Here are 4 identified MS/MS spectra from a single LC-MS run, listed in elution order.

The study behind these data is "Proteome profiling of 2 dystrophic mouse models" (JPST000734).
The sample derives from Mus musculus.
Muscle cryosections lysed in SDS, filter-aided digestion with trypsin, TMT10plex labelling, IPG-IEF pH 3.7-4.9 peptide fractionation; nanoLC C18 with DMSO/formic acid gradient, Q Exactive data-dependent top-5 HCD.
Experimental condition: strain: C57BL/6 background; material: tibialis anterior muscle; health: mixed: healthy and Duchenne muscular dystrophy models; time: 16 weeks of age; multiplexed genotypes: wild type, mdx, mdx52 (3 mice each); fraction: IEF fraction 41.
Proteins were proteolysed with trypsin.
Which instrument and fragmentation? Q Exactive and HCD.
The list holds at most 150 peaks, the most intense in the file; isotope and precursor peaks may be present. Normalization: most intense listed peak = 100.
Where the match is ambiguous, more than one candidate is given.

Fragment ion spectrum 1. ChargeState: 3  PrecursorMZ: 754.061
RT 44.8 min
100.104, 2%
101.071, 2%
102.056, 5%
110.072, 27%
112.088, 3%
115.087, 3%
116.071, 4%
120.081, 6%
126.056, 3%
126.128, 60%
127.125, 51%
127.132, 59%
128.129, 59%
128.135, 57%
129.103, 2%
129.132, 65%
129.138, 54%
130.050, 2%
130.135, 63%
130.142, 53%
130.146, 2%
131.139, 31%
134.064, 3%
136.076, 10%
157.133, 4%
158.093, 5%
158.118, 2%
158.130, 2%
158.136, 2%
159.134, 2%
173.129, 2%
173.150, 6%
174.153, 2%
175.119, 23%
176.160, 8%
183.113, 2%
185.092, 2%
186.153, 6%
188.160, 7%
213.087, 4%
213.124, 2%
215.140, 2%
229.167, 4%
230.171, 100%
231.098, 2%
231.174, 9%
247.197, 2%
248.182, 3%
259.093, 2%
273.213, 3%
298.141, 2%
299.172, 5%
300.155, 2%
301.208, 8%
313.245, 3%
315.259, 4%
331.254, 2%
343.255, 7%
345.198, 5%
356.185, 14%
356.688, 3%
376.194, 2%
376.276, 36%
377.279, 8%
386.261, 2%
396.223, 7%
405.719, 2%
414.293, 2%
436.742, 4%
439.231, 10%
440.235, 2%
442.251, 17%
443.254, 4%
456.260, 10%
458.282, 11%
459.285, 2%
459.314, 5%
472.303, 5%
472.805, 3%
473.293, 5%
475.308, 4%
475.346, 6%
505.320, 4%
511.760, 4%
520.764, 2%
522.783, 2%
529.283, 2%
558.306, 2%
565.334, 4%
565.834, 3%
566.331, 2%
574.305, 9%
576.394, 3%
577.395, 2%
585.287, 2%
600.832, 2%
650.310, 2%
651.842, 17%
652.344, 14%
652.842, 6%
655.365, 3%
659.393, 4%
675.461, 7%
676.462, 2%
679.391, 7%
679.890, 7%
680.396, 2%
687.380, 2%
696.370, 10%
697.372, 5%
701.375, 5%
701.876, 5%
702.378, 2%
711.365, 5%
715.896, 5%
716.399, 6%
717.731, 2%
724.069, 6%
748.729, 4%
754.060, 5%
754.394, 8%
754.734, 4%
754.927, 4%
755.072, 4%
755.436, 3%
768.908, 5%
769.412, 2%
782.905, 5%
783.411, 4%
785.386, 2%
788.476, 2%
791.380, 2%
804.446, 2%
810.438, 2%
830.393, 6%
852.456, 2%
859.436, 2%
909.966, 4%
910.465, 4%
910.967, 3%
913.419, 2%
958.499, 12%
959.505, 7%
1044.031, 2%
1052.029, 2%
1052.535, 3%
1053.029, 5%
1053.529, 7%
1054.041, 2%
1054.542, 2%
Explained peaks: [(112.088, "R-NH3 immonium"), (126.128, "reporter ion"), (127.125, "reporter ion"), (127.132, "reporter ion"), (128.129, "reporter ion"), (128.135, "reporter ion"), (129.132, "reporter ion"), (129.138, "reporter ion"), (130.135, "reporter ion"), (130.142, "reporter ion"), (130.146, "reporter ion"), (131.139, "reporter ion"), (136.076, "Y immonium"), (158.093, "y1-NH3"), (175.119, "y1"), (230.171, "cleaved tag"), (231.174, "cleaved tag isotope"), (439.231, "y4-NH3"), (440.235, "y4-NH3 isotope"), (442.251, "b2"), (443.254, "b2 isotope"), (456.260, "y4"), (529.283, "b3"), (651.842, "b7++"), (652.344, "b7++ isotope"), (652.842, "b7++ 2nd isotope"), (696.370, "y6"), (697.372, "y6 isotope"), (701.375, "b8++"), (701.876, "b8++ isotope"), (702.378, "b8++ 2nd isotope"), (715.896, "y10++"), (716.399, "y10++ isotope"), (754.060, "precursor+++"), (754.394, "precursor+++ isotope"), (754.734, "precursor+++ 2nd isotope"), (755.072, "precursor+++ 3rd isotope"), (782.905, "b9++"), (783.411, "b9++ isotope"), (830.393, "b5"), (859.436, "y7"), (909.966, "y13++"), (910.465, "y13++ isotope"), (910.967, "y13++ 2nd isotope"), (958.499, "y8"), (959.505, "y8 isotope")]
Rank 1: (tmt)-PDSWDK(tmt)DVYPE(me)PPSR (0.90)
Precursor neutral mass: 2259.161 Da

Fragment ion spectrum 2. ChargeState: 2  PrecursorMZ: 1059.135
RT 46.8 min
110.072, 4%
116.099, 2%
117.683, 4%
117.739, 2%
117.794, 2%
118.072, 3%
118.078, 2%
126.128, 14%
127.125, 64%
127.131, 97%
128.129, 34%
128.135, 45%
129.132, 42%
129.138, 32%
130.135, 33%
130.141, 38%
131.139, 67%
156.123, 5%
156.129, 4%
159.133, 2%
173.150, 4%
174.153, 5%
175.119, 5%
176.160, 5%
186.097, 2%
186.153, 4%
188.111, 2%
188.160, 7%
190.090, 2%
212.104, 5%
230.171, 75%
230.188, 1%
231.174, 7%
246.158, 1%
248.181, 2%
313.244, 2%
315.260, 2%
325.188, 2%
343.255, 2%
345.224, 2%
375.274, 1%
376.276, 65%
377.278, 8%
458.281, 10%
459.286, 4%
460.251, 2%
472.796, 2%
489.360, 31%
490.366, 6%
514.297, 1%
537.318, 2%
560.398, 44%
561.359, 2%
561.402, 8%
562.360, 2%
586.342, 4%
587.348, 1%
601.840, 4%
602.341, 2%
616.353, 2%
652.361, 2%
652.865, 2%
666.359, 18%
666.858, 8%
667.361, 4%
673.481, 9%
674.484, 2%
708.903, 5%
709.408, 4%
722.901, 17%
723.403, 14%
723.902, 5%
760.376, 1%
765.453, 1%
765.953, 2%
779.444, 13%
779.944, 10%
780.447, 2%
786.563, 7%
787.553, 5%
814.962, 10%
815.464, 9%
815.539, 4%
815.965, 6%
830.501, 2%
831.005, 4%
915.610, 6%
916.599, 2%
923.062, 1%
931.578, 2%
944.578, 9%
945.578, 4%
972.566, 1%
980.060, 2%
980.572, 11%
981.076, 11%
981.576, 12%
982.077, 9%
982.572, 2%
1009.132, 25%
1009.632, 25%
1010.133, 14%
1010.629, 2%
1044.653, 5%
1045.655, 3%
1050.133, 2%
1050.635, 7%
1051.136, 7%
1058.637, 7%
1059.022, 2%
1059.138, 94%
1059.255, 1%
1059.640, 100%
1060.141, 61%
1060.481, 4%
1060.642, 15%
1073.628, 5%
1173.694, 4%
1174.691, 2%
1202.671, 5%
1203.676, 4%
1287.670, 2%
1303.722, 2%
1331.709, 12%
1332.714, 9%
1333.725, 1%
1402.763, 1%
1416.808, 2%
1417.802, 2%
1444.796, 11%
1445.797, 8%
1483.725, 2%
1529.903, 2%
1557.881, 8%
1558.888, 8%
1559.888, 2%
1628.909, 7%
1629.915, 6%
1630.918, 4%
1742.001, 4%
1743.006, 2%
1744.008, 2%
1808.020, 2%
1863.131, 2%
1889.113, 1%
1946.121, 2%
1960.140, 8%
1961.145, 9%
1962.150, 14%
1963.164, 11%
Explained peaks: [(126.128, "reporter ion"), (127.125, "reporter ion"), (127.131, "reporter ion"), (128.129, "reporter ion"), (128.135, "reporter ion"), (129.132, "reporter ion"), (129.138, "reporter ion"), (130.135, "reporter ion"), (130.141, "reporter ion"), (131.139, "reporter ion"), (230.171, "cleaved tag"), (231.174, "cleaved tag isotope"), (376.276, "y1"), (377.278, "y1 isotope"), (458.281, "b1"), (459.286, "b1 isotope"), (489.360, "y2"), (490.366, "y2 isotope"), (560.398, "y3"), (561.402, "y3 isotope"), (601.840, "b5++"), (602.341, "b5++ isotope"), (616.353, "internal K(tmt)EE"), (666.359, "b6++"), (666.858, "b6++ isotope"), (667.361, "b6++ 2nd isotope"), (673.481, "y4"), (674.484, "y4 isotope"), (722.901, "b7++"), (723.403, "b7++ isotope"), (723.902, "b7++ 2nd isotope"), (779.444, "b8++"), (779.944, "b8++ isotope"), (780.447, "b8++ 2nd isotope"), (786.563, "y5"), (814.962, "b9++"), (815.464, "b9++ isotope"), (815.539, "b2"), (815.965, "b9++ 2nd isotope"), (830.501, "y10++"), (831.005, "y10++ isotope"), (915.610, "y6"), (944.578, "b3"), (945.578, "b3 isotope"), (1044.653, "y7"), (1045.655, "y7 isotope"), (1050.133, "precursor-H2O++"), (1059.138, "precursor++"), (1059.640, "precursor++ isotope"), (1060.141, "precursor++ 2nd isotope"), (1060.642, "precursor++ 3rd isotope"), (1073.628, "b4"), (1173.694, "y8"), (1174.691, "y8 isotope"), (1202.671, "b5"), (1203.676, "b5 isotope"), (1303.722, "a6"), (1331.709, "b6"), (1332.714, "b6 isotope"), (1333.725, "b6 2nd isotope"), (1416.808, "a7"), (1417.802, "a7 isotope"), (1444.796, "b7"), (1445.797, "b7 isotope"), (1557.881, "b8"), (1558.888, "b8 isotope"), (1559.888, "b8 2nd isotope"), (1628.909, "b9"), (1629.915, "b9 isotope"), (1630.918, "b9 2nd isotope"), (1742.001, "b10"), (1743.006, "b10 isotope"), (1744.008, "b10 2nd isotope")]
Rank 1: (tmt)-K(succ)K(tmt)EEEELIALK(tmt) (0.90)
Precursor neutral mass: 2116.255 Da

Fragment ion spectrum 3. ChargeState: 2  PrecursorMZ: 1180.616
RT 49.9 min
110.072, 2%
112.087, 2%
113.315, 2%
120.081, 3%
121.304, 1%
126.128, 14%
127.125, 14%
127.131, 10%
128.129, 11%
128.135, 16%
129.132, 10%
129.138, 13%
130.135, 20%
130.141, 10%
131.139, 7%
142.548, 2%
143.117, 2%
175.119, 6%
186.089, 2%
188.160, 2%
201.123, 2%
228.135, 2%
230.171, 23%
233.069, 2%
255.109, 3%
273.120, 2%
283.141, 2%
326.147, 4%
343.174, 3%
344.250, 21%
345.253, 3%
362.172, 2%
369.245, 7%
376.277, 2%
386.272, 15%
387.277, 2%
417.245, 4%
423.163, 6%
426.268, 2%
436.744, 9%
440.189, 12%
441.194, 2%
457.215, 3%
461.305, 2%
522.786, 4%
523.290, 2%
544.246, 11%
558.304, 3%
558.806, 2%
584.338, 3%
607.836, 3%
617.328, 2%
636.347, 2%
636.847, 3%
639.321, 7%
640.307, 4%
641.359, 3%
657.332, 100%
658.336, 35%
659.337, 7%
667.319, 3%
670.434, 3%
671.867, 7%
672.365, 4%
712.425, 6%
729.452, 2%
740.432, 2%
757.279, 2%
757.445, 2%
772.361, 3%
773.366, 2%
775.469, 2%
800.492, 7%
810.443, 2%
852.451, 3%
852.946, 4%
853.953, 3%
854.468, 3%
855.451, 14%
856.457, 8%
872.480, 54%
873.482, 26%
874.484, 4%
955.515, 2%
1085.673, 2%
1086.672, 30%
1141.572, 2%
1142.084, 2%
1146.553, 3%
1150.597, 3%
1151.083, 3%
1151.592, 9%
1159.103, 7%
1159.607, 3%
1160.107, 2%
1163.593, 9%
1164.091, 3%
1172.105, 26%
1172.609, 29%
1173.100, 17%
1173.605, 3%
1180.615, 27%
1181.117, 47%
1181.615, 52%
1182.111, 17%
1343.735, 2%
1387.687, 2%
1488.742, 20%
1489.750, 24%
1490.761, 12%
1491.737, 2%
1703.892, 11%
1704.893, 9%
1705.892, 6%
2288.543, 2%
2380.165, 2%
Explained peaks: [(112.087, "R-NH3 immonium"), (120.081, "F immonium"), (126.128, "reporter ion"), (127.125, "reporter ion"), (127.131, "reporter ion"), (128.129, "reporter ion"), (128.135, "reporter ion"), (129.132, "reporter ion"), (129.138, "reporter ion"), (130.135, "reporter ion"), (130.141, "reporter ion"), (131.139, "reporter ion"), (175.119, "y1"), (186.089, "internal NA"), (201.123, "internal IS"), (228.135, "internal AVG"), (230.171, "cleaved tag"), (255.109, "y2-NH3"), (273.120, "internal SNA"), (326.147, "y3-NH3"), (343.174, "y3"), (362.172, "internal VFD"), (386.272, "b1"), (387.277, "b1 isotope"), (426.268, "b2-NH3"), (440.189, "y4-NH3"), (441.194, "y4-NH3 isotope"), (457.215, "y4"), (544.246, "y5"), (584.338, "b4-NH3"), (607.836, "b11++"), (636.347, "b12++"), (636.847, "b12++ isotope"), (639.321, "y6-H2O"), (640.307, "y6-NH3"), (641.359, "b5-NH3"), (657.332, "y6"), (658.336, "y6 isotope"), (659.337, "y6 2nd isotope"), (671.867, "b13++"), (672.365, "b13++ isotope"), (729.452, "a6"), (740.432, "b6-NH3"), (757.445, "b6"), (772.361, "y7"), (773.366, "y7 isotope"), (852.451, "b16++"), (852.946, "b16++ isotope"), (854.468, "b7-H2O"), (855.451, "b7-NH3"), (856.457, "b7-NH3 isotope"), (872.480, "b7"), (873.482, "b7 isotope"), (874.484, "b7 2nd isotope"), (955.515, "b8-H2O"), (1146.553, "y11"), (1172.105, "precursor-NH3++"), (1172.609, "precursor-NH3++ isotope"), (1180.615, "precursor++"), (1181.117, "precursor++ isotope"), (1181.615, "precursor++ 2nd isotope"), (1182.111, "precursor++ 3rd isotope"), (1387.687, "y14"), (1488.742, "y15"), (1489.750, "y15 isotope"), (1490.761, "y15 2nd isotope"), (1703.892, "b16"), (1704.893, "b16 isotope"), (1705.892, "b16 2nd isotope")]
Rank 1: (tmt)-RGTGGVDTAAVGAVFDISNAD(-h2o)R (0.85)
Precursor neutral mass: 2359.217 Da

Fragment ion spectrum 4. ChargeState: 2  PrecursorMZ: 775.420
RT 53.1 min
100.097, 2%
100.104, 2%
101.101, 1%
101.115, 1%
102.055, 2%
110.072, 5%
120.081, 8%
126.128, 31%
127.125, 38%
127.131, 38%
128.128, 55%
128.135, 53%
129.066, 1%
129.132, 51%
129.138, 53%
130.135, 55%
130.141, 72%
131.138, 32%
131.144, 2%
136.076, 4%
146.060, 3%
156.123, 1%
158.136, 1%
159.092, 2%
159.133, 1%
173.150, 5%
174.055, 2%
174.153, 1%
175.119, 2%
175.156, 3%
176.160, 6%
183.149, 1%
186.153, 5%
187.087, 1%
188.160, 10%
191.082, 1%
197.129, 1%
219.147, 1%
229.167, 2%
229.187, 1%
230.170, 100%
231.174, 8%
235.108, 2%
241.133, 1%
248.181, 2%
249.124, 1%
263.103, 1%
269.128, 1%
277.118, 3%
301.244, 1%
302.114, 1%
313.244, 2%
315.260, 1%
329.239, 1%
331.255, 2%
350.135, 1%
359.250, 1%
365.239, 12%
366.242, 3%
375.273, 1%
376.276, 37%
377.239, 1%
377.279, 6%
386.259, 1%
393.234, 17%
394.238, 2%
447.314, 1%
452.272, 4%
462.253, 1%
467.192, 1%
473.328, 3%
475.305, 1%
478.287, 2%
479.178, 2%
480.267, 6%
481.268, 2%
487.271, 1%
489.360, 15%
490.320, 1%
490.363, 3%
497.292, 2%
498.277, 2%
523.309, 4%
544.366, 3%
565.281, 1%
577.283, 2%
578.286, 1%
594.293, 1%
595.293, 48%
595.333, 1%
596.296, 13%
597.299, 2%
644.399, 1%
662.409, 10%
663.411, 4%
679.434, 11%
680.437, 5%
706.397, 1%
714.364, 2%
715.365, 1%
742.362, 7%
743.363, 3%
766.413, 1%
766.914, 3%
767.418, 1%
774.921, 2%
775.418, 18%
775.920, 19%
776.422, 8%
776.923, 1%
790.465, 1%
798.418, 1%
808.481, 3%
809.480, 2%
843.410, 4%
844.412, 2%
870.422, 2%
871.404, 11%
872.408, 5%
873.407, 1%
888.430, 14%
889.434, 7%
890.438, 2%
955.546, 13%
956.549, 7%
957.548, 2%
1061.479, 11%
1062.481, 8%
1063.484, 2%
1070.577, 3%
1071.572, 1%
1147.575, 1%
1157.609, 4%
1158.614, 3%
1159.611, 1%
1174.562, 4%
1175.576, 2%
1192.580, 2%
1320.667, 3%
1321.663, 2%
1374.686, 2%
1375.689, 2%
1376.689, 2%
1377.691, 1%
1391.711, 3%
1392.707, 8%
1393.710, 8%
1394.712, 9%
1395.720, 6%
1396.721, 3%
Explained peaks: [(102.055, "E immonium"), (120.081, "F immonium"), (126.128, "reporter ion"), (127.125, "reporter ion"), (127.131, "reporter ion"), (128.128, "reporter ion"), (128.135, "reporter ion"), (129.132, "reporter ion"), (129.138, "reporter ion"), (130.135, "reporter ion"), (130.141, "reporter ion"), (131.138, "reporter ion"), (131.144, "reporter ion"), (136.076, "Y immonium"), (159.092, "W immonium"), (230.170, "cleaved tag"), (231.174, "cleaved tag isotope"), (235.108, "internal DF-CO"), (249.124, "internal FE-CO"), (263.103, "internal DF"), (277.118, "internal FE"), (350.135, "internal SDF"), (359.250, "y1-NH3"), (365.239, "a1"), (366.242, "a1 isotope"), (376.276, "y1"), (377.279, "y1 isotope"), (393.234, "b1"), (394.238, "b1 isotope"), (452.272, "a2"), (462.253, "b2-H2O"), (467.192, "internal FEW(kyn)"), (479.178, "internal SDFE"), (480.267, "b2"), (481.268, "b2 isotope"), (489.360, "y2"), (490.363, "y2 isotope"), (577.283, "b3-H2O"), (578.286, "b3-H2O isotope"), (595.293, "b3"), (596.296, "b3 isotope"), (597.299, "b3 2nd isotope"), (662.409, "y3-NH3"), (663.411, "y3-NH3 isotope"), (679.434, "y3"), (680.437, "y3 isotope"), (714.364, "a4"), (715.365, "a4 isotope"), (742.362, "b4"), (743.363, "b4 isotope"), (766.413, "precursor-H2O++"), (766.914, "precursor-H2O++ isotope"), (767.418, "precursor-H2O++ 2nd isotope"), (775.418, "precursor++"), (775.920, "precursor++ isotope"), (776.422, "precursor++ 2nd isotope"), (776.923, "precursor++ 3rd isotope"), (790.465, "y4-H2O"), (808.481, "y4"), (809.480, "y4 isotope"), (843.410, "a5"), (844.412, "a5 isotope"), (871.404, "b5"), (872.408, "b5 isotope"), (873.407, "b5 2nd isotope"), (955.546, "y5"), (956.549, "y5 isotope"), (957.548, "y5 2nd isotope"), (1061.479, "b6"), (1062.481, "b6 isotope"), (1063.484, "b6 2nd isotope"), (1070.577, "y6"), (1071.572, "y6 isotope"), (1157.609, "y7"), (1158.614, "y7 isotope"), (1159.611, "y7 2nd isotope"), (1174.562, "b7")]
Rank 1: (tmt)-YSDFEW(kyn)LK(tmt) (0.90)
Precursor neutral mass: 1548.825 Da